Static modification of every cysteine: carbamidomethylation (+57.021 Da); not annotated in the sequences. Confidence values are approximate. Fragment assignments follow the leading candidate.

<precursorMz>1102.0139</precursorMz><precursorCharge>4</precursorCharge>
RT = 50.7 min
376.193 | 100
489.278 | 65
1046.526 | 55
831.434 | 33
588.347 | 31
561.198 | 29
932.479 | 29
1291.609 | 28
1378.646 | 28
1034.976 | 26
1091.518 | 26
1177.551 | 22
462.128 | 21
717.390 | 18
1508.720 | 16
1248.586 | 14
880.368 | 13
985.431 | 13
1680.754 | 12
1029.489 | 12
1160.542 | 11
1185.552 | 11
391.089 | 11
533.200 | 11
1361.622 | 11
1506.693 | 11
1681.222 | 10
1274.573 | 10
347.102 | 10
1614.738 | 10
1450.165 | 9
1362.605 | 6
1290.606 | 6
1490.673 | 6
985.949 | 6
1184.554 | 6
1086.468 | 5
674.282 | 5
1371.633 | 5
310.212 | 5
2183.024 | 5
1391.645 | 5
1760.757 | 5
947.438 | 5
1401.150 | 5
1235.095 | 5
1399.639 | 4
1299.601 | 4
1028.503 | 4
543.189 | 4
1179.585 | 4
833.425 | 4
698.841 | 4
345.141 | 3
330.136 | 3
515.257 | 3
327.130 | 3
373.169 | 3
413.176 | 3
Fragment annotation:
310.212  PLV internal
327.130  TNE-H2O internal
345.141  TNE internal
347.102  b3+
373.169  ISGD internal
376.193  y3+
391.089  CDD internal
462.128  b4+
489.278  y4+
515.257  y9-NH3++
533.200  a5+
543.189  b5-H2O+
561.198  b5+
588.347  y5+
674.282  b6+
717.390  y6+
831.434  y7+
880.368  b15++
932.479  y8+
985.431  b17++
1028.503  y9-H2O+
1029.489  y9-NH3+
1034.976  b18++
1046.526  y9+
1091.518  b19++
1160.542  y10-NH3+
1177.551  y10+
1184.554  b20++
1248.586  b21++
1274.573  y11-NH3+
1290.606  b22-NH3++
1291.609  y11+
1361.622  y12-NH3+
1362.605  b24-NH3++
1378.646  y12+
1399.639  b25++
1450.165  b26++
1506.693  y13+
1614.738  b29++
Best hit: ACDDVISGDLYHEHFPLVIWQTGSGTQSNMNTNEVISNR - 0.99
PTMs: only the fixed ones
Formula: C188H286N54O65S2
Monoisotopic mass: 4404.0175 Da
Share of listed intensity explained: 85%
Bonds covered: 22 of 38
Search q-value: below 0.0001
Source protein: fumarate hydratase (NEZAVI_LOCUS10569, A0A9P0MR44)
Protein positions: 118-156
Taxon: Nezara viridula
Observed mass: 4404.026 Da
Order taken from the database: A1-D3, S7-F15, P16-L17, T22-G25, S37-R39

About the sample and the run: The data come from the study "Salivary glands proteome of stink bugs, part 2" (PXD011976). Source species: Nezara viridula. Sample details: material: salivary glands; sex and stage: mature female; extract: soluble protein extract, trypsin digest. The proteins had been digested by trypsin. Instrument used: Q Exactive Plus.